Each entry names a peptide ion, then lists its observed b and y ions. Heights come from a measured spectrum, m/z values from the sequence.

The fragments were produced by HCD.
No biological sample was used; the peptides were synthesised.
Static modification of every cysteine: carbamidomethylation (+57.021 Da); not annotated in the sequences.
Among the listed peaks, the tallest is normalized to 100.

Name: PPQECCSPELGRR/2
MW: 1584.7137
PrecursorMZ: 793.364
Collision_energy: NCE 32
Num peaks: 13
175.119 77 y1
323.171 4 b3
452.214 14 b4
501.326 24 y4
567.761 5 y9++
612.245 4 b5
696.311 22 y11++
706.308 5 b12++
744.838 100 y12++
859.307 4 b7
1085.403 20 b9
1134.514 10 y9
1411.609 29 b12

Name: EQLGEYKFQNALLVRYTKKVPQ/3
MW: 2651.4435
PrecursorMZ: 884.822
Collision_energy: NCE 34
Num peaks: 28
147.076 25 y1
244.129 100 y2
258.108 17 b2
343.198 4 y3
371.193 2 b3
428.214 1 b4
471.293 1 y4
557.257 2 b5
599.388 1 y5
720.320 1 b6
829.491 1 y14++
848.415 1 b7
895.483 1 b15++
903.025 1 y15++
967.073 1 y16++
995.483 1 b8
1019.600 1 y8
1091.586 2 b18++
1141.636 1 y19++
1155.634 4 b19++
1198.178 1 y20++
1205.168 3 b20++
1231.752 1 y10
1415.873 1 y12
1421.706 1 b12
1529.916 1 y13
1657.975 1 y14
1805.043 1 y15

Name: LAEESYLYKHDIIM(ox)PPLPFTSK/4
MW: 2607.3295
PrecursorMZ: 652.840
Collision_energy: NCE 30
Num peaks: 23
147.113 12 y1
185.128 51 b2
234.145 10 y2
290.160 7 y5++
314.171 10 b3
335.193 13 y3
395.229 6 y7++
443.755 36 y8++
482.261 5 y4
517.273 5 y9++
530.246 3 b5
574.952 8 b14+++
579.314 78 y5
675.322 33 b11++
692.398 10 y6
693.309 3 b6
731.864 13 b12++
788.406 11 b13++
789.451 29 y7
806.393 5 b7
861.924 6 b14++
886.503 100 y8
1033.539 7 y9

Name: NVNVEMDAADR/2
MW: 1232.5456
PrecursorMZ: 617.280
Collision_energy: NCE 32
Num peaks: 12
175.119 23 y1
214.119 60 b2
290.146 3 y2
328.162 28 b3
361.183 4 y3
427.230 7 b4
432.220 31 y4
547.247 16 y5
678.288 37 y6
807.330 77 y7
906.399 36 y8
1020.441 100 y9

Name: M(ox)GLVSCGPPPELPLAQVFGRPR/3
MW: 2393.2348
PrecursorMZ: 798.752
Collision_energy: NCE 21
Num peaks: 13
205.064 4 b2
318.148 24 b3
417.217 18 b4
504.249 5 b5
570.835 1 y10++
664.279 7 b6
721.301 7 b7
788.952 2 y14++
837.478 44 y15++
865.989 43 y16++
946.004 35 y17++
989.520 100 y18++
1039.054 55 y19++

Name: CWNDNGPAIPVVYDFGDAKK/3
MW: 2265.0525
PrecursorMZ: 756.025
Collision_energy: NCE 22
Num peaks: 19
147.113 5 y1
347.117 16 b2
461.160 5 b3
521.764 3 y9++
571.298 3 y10++
576.187 10 b4
619.824 100 y11++
676.366 3 y12++
760.411 8 y14++
780.389 10 y7
788.922 17 y15++
845.944 14 y16++
903.457 17 y17++
915.341 11 b8
943.452 14 y8
960.479 44 y18++
1028.425 17 b9
1042.520 10 y9
1238.642 44 y11

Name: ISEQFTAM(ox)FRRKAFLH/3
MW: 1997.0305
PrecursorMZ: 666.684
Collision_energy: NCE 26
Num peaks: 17
156.077 31 y1
201.123 17 b2
269.161 1 y2
330.166 2 b3
458.225 2 b4
487.266 1 y4
605.293 2 b5
611.337 1 y9++
646.856 4 y10++
692.346 1 b11++
697.380 15 y11++
770.914 26 y12++
834.943 34 y13++
865.446 5 b14++
899.464 54 y14++
921.988 24 b15++
942.981 100 y15++

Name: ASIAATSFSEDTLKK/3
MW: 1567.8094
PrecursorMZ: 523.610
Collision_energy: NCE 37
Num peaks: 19
147.113 69 y1
159.076 56 b2
272.160 28 b3
275.208 42 y2
388.292 15 y3
410.724 9 y7++
484.258 23 y8++
489.340 30 y4
527.774 16 y9++
578.298 41 y10++
604.366 29 y5
613.817 19 y11++
649.335 23 y12++
733.409 30 y6
820.441 100 y7
967.509 49 y8
1054.542 57 y9
1155.589 24 y10
1226.626 15 y11

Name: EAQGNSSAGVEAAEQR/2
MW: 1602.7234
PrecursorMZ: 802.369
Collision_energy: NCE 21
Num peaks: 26
175.119 12 y1
303.178 24 y2
329.146 19 b3
386.167 8 b4
432.220 36 y3
500.210 15 b5
503.257 38 y4
574.294 43 y5
587.242 14 b6
674.274 8 b7
702.329 65 y14++
703.337 100 y6
737.848 5 y15++
745.311 14 b8
859.427 94 y8
901.401 19 b10
930.464 51 y9
1017.496 46 y10
1030.444 10 b11
1101.481 6 b12
1104.528 37 y11
1172.518 4 b13
1218.571 12 y12
1275.592 36 y13
1301.560 4 b14
1429.619 4 b15

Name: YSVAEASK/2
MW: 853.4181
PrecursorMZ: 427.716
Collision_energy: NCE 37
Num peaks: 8
147.113 46 y1
234.145 90 y2
251.103 32 b2
305.182 100 y3
434.225 41 y4
505.262 97 y5
604.330 49 y6
691.362 75 y7

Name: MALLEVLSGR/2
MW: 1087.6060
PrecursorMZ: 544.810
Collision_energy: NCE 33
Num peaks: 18
175.119 3 y1
203.085 71 b2
232.140 5 y2
266.166 1 y5++
316.169 56 b3
319.172 19 y3
387.229 2 y7++
429.253 5 b4
432.257 31 y4
443.771 1 y8++
531.325 49 y5
558.296 4 b5
657.364 2 b6
660.367 100 y6
770.448 1 b7
773.452 71 y7
886.536 36 y8
957.573 17 y9

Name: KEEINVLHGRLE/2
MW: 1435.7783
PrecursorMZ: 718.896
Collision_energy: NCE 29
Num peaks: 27
148.060 3 y1
258.145 14 b2
261.145 3 y2
362.709 2 y6++
387.187 22 b3
417.246 8 y3
469.264 5 y8++
474.267 71 y4
482.267 6 b8++
500.271 19 b4
525.806 9 y9++
588.828 25 b10++
590.328 29 y10++
611.326 94 y5
614.314 7 b5
645.370 23 b11++
654.849 30 y11++
713.383 24 b6
724.410 100 y6
823.478 33 y7
826.467 21 b7
937.521 78 y8
963.526 20 b8
1020.547 2 b9
1050.605 32 y9
1179.648 40 y10
1308.691 22 y11

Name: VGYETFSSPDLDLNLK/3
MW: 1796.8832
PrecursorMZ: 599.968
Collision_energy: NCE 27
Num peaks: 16
147.113 7 y1
157.097 3 b2
260.197 7 y2
358.221 2 y6++
374.240 4 y3
464.261 100 y8++
487.324 12 y4
507.777 8 y9++
602.351 27 y5
697.319 4 b6
715.435 21 y6
784.351 3 b7
830.462 23 y7
927.515 38 y8
1014.547 3 y9
1101.579 5 y10